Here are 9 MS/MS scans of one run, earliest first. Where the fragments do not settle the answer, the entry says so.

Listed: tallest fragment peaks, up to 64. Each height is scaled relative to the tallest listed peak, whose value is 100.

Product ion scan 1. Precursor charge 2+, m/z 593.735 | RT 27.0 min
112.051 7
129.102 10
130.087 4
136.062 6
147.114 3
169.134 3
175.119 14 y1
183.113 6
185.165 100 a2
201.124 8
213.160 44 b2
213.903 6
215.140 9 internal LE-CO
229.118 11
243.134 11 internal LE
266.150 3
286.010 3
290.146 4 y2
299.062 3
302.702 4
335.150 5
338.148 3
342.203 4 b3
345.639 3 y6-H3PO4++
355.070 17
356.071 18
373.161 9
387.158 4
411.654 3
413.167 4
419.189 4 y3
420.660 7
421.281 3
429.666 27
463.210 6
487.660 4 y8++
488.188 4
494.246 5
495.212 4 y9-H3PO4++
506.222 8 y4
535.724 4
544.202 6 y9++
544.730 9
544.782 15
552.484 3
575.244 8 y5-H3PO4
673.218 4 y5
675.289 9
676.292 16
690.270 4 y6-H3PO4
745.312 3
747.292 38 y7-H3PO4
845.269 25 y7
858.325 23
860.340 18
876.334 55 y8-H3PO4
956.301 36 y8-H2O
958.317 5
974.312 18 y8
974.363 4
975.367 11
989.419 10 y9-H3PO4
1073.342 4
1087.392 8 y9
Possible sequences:
  VLEGDS[+79.9663]SEDR, good, 95%
Formula: C43H72N13O24P
Share of listed intensity explained: 57%
Bond coverage: 8 of 9
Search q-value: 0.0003
Measured neutral mass: 1185.455 Da
Cleavage: one end was not made by the enzyme
Stretches of unproven order: G4-D5

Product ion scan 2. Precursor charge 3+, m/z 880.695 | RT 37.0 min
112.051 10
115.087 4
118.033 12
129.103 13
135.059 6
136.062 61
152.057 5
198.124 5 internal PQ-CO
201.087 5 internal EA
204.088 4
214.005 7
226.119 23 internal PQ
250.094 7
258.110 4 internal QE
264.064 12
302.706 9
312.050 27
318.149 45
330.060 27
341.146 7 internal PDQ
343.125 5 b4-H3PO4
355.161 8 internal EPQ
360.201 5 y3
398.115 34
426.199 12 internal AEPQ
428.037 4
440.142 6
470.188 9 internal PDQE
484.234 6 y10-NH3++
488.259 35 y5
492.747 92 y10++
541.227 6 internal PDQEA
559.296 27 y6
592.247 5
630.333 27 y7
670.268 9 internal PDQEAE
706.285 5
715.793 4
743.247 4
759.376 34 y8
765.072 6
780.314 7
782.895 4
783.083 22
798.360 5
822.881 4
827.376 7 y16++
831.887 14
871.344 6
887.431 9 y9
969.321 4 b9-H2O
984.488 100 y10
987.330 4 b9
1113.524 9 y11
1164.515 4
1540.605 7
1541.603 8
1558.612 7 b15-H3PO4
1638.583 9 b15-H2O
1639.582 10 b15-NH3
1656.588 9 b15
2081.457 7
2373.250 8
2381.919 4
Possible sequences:
  ESGS[+79.9663]DSESKPDQEAEPQEAAGAQGR, speculative, 30%
  ES[+79.9663]GSDSESKPDQEAEPQEAAGAQGR, speculative, 25%
  ESGSDS[+79.9663]ESKPDQEAEPQEAAGAQGR, speculative, 20%
  ESGSDSES[+79.9663]KPDQEAEPQEAAGAQGR, speculative, 15%
Measured neutral mass: 2639.063 Da

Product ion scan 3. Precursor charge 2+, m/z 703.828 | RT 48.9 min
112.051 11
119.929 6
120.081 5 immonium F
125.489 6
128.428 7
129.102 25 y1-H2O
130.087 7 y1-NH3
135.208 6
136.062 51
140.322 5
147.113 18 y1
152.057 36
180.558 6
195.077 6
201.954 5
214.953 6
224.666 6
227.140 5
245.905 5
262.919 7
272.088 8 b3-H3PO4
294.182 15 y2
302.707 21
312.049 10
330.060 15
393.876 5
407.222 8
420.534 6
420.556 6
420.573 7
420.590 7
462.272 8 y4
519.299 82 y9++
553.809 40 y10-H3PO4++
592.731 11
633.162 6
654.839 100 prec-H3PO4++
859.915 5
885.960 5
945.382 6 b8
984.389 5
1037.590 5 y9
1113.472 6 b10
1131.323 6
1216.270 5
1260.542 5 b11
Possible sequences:
  SDS[+79.9663]PPRPQPAFK, fair, 65%
Measured neutral mass: 1405.641 Da

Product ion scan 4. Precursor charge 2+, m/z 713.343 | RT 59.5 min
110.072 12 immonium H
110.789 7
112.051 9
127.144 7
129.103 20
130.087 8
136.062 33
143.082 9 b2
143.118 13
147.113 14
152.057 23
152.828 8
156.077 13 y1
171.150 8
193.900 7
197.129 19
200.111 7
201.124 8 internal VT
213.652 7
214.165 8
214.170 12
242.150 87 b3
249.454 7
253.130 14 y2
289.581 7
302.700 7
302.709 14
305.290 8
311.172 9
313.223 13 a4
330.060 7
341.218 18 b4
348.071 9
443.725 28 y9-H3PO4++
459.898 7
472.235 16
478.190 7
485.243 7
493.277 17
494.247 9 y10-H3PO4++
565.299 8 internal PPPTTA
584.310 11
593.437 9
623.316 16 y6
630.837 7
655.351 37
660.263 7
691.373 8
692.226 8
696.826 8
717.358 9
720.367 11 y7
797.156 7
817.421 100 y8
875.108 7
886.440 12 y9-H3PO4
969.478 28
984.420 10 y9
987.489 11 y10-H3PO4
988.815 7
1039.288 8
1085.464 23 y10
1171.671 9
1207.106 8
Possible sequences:
  AAVVTS[+79.9663]PPPTTAPH, firm, 99%
Formula: C60H97N16O22P
Share of listed intensity explained: 44%
Bond coverage: 9 of 13
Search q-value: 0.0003
Measured neutral mass: 1424.671 Da
Cleavage: one end was not made by the enzyme
Stretches of unproven order: P9-A12

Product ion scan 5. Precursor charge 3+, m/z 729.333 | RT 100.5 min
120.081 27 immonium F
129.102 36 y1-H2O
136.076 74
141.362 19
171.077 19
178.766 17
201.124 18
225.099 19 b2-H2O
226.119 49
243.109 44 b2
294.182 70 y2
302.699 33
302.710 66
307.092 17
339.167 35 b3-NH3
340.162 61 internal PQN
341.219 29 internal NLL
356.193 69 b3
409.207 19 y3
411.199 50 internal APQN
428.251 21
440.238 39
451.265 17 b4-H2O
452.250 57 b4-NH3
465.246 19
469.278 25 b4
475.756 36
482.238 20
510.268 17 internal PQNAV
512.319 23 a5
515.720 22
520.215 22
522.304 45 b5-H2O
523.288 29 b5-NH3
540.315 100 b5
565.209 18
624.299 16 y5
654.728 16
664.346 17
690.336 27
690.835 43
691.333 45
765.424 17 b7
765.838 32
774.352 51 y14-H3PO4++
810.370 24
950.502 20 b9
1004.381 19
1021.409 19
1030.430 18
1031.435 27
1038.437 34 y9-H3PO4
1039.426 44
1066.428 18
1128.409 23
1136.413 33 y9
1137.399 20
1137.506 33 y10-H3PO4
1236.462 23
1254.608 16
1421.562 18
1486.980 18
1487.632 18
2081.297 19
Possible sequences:
  QNLLAPQNAVSS[+79.9663]EETNDFK isolated at M+1, tentative, 50%
  QNLLAPQNAVS[+79.9663]SEETNDFK isolated at M+1, tentative, 45%
Measured neutral mass: 2184.977 Da (M+1 peak)

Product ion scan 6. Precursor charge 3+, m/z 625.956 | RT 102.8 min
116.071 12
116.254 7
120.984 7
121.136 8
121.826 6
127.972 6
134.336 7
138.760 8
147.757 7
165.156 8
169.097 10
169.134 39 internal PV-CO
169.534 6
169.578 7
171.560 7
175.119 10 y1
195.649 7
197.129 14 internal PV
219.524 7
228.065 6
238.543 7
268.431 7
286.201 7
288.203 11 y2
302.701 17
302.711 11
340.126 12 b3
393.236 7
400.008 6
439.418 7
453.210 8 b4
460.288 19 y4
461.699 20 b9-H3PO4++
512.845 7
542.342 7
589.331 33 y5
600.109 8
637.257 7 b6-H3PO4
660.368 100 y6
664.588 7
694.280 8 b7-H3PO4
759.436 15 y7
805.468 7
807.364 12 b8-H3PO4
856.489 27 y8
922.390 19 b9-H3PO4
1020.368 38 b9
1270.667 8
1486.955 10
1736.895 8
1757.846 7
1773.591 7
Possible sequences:
  DSHLS[+79.9663]N[+0.9840]GLDPVAETAIR, good, 90%
Formula: C75H123N22O32P
Share of listed intensity explained: 59%
Bond coverage: 9 of 16
Measured neutral mass: 1874.846 Da
Stretches of unproven order: D1-H3, S5-D9, T14-A15

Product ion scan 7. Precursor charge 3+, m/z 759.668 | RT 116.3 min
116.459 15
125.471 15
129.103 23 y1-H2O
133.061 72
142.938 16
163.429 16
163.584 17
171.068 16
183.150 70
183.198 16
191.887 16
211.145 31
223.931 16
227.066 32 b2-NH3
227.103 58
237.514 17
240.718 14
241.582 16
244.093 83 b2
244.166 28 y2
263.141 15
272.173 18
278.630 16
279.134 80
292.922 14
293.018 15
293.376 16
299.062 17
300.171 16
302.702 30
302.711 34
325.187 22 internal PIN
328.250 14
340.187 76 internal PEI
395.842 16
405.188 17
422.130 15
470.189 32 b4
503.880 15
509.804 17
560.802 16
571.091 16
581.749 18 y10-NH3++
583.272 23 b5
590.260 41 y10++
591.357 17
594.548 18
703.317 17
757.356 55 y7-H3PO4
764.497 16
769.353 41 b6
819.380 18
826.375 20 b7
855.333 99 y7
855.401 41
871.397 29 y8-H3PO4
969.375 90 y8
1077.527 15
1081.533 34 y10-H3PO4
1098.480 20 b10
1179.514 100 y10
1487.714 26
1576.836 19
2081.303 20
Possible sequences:
  DQPEIWGSGQPINPSMES[+79.9663]PK, good, 85%
Formula: C95H146N25O36PS
Share of listed intensity explained: 46%
Bond coverage: 9 of 19
Measured neutral mass: 2275.982 Da
Cleavage: one end was not made by the enzyme
Stretches of unproven order: D1-Q2, P3-E4, S8-Q10, P11-I12, P14-S18, P19-K20

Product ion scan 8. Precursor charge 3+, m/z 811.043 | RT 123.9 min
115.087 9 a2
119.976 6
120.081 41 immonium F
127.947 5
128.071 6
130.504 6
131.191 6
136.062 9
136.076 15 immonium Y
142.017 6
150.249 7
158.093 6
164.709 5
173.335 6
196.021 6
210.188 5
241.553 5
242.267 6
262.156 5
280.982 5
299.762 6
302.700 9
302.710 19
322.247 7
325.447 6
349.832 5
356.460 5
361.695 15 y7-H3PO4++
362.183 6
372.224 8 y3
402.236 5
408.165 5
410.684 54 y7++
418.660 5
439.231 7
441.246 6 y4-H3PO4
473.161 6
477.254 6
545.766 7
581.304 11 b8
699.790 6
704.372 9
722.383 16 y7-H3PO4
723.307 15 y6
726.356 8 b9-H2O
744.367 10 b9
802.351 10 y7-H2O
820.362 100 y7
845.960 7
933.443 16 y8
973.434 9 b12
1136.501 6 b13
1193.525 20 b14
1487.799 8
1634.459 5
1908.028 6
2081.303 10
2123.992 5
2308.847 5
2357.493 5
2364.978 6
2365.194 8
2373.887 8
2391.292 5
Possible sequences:
  AAGGGGPLYGDGYGFRLPPSS[+79.9663]PQK isolated at M+2, good, 85%
Formula: C106H158N29O35P
Share of listed intensity explained: 55%
Bond coverage: 9 of 23
Measured neutral mass: 2430.107 Da (M+2 peak)
Stretches of unproven order: A1-L8, G10-G12, F15-R16, P19-S21, P22-K24

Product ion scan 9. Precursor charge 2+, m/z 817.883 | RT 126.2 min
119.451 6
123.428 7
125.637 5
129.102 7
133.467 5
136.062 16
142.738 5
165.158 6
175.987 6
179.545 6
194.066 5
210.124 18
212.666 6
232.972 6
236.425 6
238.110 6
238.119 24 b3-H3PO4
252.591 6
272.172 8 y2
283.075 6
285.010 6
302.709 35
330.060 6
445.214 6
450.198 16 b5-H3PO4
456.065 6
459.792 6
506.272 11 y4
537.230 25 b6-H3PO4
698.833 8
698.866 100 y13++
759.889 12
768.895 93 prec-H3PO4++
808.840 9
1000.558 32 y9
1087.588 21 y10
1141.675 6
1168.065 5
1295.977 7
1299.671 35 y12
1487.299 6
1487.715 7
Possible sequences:
  GT[+79.9663]PPDSPGNLLSFPR, good, 90%
Formula: C69H108N19O25P
Share of listed intensity explained: 59%
Bond coverage: 6 of 14
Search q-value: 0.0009
Measured neutral mass: 1633.751 Da
Cleavage: one end was not made by the enzyme
Stretches of unproven order: G1-T2, P4-D5, P7-L11, S12-F13, P14-R15

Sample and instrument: The sample originates from Homo sapiens. Conditions of this sample: material: brain tissue, hippocampal formation; clinical group: Alzheimer's disease (Braak stage III-IV); extract: Fe(III)-IMAC phosphopeptide enrichment. enzyme=trypsin. Acquisition: HCD on Q Exactive HF.